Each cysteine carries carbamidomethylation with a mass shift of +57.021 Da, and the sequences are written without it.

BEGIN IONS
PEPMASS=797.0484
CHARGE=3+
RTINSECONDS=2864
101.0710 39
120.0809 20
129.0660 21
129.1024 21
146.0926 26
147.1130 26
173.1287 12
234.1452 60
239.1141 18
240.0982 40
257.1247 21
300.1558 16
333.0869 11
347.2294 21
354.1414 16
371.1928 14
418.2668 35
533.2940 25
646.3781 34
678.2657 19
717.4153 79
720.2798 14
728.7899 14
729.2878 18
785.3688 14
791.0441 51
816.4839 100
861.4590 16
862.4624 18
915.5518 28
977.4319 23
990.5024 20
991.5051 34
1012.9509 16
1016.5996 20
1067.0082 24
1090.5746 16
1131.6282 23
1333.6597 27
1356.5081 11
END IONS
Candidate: QQNSNGGFSSTQDTVVALDALSK with a sodium ion in place of a proton (+21.982 Da); the site is not settled
Probability: 90%
Runners-up: none
Measured neutral mass: 2388.123 Da
Marked peaks:
m/z 147.1130: y1
m/z 234.1452: y2
m/z 347.2294: y3
m/z 418.2668: y4
m/z 533.2940: y5
m/z 646.3781: y6
m/z 717.4153: y7
m/z 816.4839: y8
m/z 915.5518: y9
m/z 1016.5996: y10
m/z 1067.0082: y21++
m/z 257.1247: b2
m/z 129.1024: y1-H2O
m/z 239.1141: b2-H2O
m/z 240.0982: b2-NH3
m/z 354.1414: b3-NH3
m/z 1356.5081: b13-NH3
m/z 101.0710: a1
m/z 791.0441: prec-H2O+++
m/z 300.1558: int(ALD)
m/z 371.1928: int(ALDA)
m/z 120.0809: imm. F

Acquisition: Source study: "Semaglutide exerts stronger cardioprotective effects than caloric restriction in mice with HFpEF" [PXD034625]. The biological source of the sample is Mus musculus. The sample: material: blood plasma. The digestion used trypsin. Peptide fragmentation: HCD.